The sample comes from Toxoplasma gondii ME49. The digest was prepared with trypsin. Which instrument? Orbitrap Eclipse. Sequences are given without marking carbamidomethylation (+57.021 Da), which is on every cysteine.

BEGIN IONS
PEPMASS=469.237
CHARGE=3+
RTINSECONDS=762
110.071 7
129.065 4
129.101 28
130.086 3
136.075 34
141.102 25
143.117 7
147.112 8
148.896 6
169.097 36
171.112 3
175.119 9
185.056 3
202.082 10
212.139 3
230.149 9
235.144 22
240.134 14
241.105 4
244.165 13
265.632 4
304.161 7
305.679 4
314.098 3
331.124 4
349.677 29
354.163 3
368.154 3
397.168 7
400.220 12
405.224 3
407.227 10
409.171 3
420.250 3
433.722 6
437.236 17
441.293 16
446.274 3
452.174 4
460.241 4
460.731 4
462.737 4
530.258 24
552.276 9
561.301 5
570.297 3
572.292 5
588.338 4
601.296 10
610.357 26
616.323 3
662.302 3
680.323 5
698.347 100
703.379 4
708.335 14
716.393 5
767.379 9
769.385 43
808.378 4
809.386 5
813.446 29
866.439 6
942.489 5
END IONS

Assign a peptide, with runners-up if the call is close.
YVSNEPGASKEPK (prob. 98%)

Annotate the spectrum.
129.101: y(1)-H2O, 130.086: y(1)-NH3, 136.075: Imm-Y, 147.112: y(1), 235.144: a(2), 244.165: y(2), 407.227: y(8)^2, 588.338: y(5), 716.393: y(7), 813.446: y(8), 942.489: y(9)

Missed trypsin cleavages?
The chain stayed uncut after K10, which makes 1.

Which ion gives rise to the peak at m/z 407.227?
Ion: y(8)^2. m/z: 407.227. Corresponds to the last 8 residues (PGASKEPK), charge 2+.

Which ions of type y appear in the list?
y1, y2, y5, y7, y8 and y9.

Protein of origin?
NADH:ubiquinone reductase (non-electrogenic) (TGME49_288830, S8EWS1), residues 400 to 412.